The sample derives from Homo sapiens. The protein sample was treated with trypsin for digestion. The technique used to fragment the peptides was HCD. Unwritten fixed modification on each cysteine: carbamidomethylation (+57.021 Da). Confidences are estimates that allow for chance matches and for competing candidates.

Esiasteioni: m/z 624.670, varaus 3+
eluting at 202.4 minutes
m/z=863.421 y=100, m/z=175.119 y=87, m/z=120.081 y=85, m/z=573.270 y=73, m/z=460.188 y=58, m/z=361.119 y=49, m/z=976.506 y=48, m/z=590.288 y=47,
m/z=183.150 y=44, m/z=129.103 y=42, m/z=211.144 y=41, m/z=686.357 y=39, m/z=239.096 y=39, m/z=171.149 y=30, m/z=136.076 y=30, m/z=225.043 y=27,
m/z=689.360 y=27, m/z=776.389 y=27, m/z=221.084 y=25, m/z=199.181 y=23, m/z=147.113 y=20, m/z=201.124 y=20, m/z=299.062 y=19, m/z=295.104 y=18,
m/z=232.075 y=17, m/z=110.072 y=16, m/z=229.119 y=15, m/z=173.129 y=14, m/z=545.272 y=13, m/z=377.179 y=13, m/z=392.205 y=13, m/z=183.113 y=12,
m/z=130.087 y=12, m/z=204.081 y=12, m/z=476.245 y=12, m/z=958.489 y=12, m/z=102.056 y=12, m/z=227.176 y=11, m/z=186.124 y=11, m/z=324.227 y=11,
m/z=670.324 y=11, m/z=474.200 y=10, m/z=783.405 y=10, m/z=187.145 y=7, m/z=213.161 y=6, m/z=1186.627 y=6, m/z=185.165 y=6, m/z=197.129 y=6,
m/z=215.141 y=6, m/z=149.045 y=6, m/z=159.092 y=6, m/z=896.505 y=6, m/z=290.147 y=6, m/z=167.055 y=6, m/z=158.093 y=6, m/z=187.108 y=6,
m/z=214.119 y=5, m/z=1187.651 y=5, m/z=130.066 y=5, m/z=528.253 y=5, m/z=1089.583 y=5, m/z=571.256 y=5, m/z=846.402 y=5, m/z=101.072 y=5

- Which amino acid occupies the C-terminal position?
  It is arginine (R).

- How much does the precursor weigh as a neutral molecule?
  Evaluating 3 × (m/z − 1.00728) gives 1870.988 Da.

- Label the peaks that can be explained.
  y1 +R (175.119), y2 +D (290.147), y3 +S (377.179), y4 +V (476.245), y5 +N (590.288), y6 +V (689.360), y7 +S (776.389), y8 +S (863.421), y9 +L (976.506), y10 +L (1089.583), y11 +P (1186.627), b2 +CA (232.075), b3 +E (361.119), b4 +V (460.188), b5 +I (573.270), b6 +I (686.357), b7 +P (783.405), y1-NH3 (158.093), y8-NH3 (846.402), y9-H2O (958.489), a2 (204.081), a5 (545.272), int LS-CO (173.129), int LS-H2O (183.113), int IP-CO (183.150), int VI-CO (185.165), int VN-CO (186.124), int SV (187.108), int II-CO (199.181), int LS (201.124), int IP (211.144), int VI (213.161), int VN (214.119), int II (227.176), int EV (229.119), int IIP (324.227), imm. E (102.056)

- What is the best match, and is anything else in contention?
  CAEVIIPLLSSVNVSDR
Certainty: secure

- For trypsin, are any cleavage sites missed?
  Count: 0.

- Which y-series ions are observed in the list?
  y1, y2, y3, y4, y5, y6, y7, y8, y9, y10 and y11.

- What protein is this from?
  Serine/threonine-protein phosphatase 6 regulatory ankyrin repeat subunit B (ANKRD44, Q8N8A2), residues 122 to 138.

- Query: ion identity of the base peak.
  The ion at m/z 863.421 is y8, corresponding to the last 8 residues (SSVNVSDR), charge 1+.